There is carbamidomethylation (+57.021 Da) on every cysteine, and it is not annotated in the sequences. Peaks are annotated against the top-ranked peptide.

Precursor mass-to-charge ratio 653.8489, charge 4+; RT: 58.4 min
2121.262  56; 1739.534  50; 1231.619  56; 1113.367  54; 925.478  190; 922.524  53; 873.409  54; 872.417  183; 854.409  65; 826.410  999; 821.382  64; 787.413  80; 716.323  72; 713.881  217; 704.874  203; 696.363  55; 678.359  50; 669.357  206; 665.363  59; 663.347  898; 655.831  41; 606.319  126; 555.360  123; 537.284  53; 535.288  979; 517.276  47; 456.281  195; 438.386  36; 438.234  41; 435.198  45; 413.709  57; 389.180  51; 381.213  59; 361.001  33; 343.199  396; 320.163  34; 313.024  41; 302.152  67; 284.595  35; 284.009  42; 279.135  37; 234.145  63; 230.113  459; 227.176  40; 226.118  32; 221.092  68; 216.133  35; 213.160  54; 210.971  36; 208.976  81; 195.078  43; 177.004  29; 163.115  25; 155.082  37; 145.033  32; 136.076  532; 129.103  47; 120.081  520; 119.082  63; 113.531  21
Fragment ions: y2 +SK = 234.145; y3 +F = 381.213; y4 +G = 438.234; y5 +P = 535.288; y6 +A = 606.319; y7 +G = 663.347; y8 +Y = 826.410; y8 2+ = 413.709; y9 +V = 925.478; b2 +TQ = 230.113; b3 +I = 343.199; b4 +L = 456.281; b13 2+ = 678.359; b14 2+ +A = 713.881; b15 2+ +F = 787.413; y1-H2O = 129.103; y2-H2O = 216.133; y5-H2O = 517.276; b13-H2O 2+ = 669.357; b14-H2O 2+ = 704.874; int(PG) = 155.082; int(LV) = 213.160; int(YG) = 221.092; int(GAP) = 226.118; int(IL) = 227.176; int(PGF) = 302.152; int(TAF) = 320.163; int(YGAP) = 389.180; imm F = 120.081; imm Y = 136.076
Interpretation: TQILVGVNKDEGTAFLVYGAPGFSK isolated at M+1
Reliability: probable, 90%
Modified residues: none
Elemental formula: C120H187N29O36
From protein: Cholinesterase (BCHE, P06276)
Residues: 343-367
Species: Homo sapiens
Neutral mass: 2611.366 Da (M+1 peak)

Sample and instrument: Organism(s): Homo sapiens. Digested with trypsin. Spectra were acquired by HCD fragmentation.